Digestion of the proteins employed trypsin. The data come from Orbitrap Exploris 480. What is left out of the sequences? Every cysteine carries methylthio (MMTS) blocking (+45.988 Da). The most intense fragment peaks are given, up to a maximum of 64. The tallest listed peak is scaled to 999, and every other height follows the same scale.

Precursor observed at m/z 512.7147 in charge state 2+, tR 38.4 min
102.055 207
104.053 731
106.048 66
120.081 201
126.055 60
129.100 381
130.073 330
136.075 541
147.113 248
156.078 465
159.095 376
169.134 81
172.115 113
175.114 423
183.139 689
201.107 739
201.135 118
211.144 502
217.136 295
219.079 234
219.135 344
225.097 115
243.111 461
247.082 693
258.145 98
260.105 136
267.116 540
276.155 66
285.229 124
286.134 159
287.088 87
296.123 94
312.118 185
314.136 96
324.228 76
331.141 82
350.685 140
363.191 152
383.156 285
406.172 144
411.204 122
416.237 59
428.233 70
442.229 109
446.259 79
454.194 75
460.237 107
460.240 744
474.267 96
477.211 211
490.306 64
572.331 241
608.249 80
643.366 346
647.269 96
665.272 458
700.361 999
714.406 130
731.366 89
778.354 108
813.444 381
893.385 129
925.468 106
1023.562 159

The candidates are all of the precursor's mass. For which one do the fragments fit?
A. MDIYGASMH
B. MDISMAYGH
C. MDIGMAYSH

Answer: C
The matched b and y ions number 4 for A, 4 for B and 8 for C.

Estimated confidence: very high, 99%
Assigned peaks: {"104.053": "immonium M", "136.075": "immonium Y", "156.078": "y1", "219.079": "a2", "225.097": "y2-H2O", "243.111": "y2", "260.105": "int(GMA)", "406.172": "y3", "477.211": "y4", "608.249": "y5", "647.269": "y6-H2O", "665.272": "y6", "778.354": "y7", "893.385": "y8"}